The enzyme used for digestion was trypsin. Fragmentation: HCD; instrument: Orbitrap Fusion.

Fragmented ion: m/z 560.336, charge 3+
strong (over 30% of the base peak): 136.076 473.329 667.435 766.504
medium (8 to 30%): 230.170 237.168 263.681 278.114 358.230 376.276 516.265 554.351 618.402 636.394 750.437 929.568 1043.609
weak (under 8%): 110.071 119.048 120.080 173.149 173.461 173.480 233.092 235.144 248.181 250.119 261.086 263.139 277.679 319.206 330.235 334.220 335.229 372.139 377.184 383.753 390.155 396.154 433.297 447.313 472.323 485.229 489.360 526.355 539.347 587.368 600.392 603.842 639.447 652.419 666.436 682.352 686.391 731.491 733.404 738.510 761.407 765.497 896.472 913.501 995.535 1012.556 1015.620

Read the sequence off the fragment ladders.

The neutral mass is 1677.986 Da for the 3+ precursor at m/z 560.336.

y series, read from the C-terminus, beginning at water plus a proton (19.018):
y1 376.276: +357.258 = K(+229.16)
y2 473.329: +97.053 = P
y3 636.394: +163.065 = Y
y4 750.437: +114.043 = N
y5 913.501: +163.064 = Y
Remainder from the last y ion to MH+: 765.49 = a stretch that the mass alone does not identify

For the b series, read from the N-terminus and start from a proton (1.007):
b1 358.230: +357.223 = Q with the terminal +229.16
b3 554.351: +196.121 = a gap that fits P + V (order open)
b4 667.435: +113.084 = L/I
b5 766.504: +99.069 = V
b6 929.568: +163.064 = Y
b7 1043.609: +114.041 = N
Last b ion to whole peptide (MH+, less water): 617.37 = a stretch that the mass alone does not identify

From these steps alone: (+229.16)-Q[196.121]LVYNYPK(+229.16). Read L as L or I.

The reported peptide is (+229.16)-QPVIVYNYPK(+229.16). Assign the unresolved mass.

Gap 196.121 -> PV (196.121)
Whole peptide: calculated 1677.986 Da, measured 1677.986.

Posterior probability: 99%
Assigned peaks:
  136.076 Y immonium
  230.170 tag ion
  235.144 internal VY-CO
  237.168 y2++
  250.119 internal YN-CO
  263.139 internal VY
  278.114 internal YN
  330.235 a1+
  358.230 b1+
  376.276 y1+
  377.184 internal VYN
  473.329 y2+
  526.355 a3+
  554.351 b3+
  636.394 y3+
  667.435 b4+
  686.391 internal PVIVYN
  733.404 y4-NH3+
  738.510 a5+
  750.437 y4+
  766.504 b5+
  896.472 y5-NH3+
  913.501 y5+
  929.568 b6+
  995.535 y6-NH3+
  1015.620 a7+
  1043.609 b7+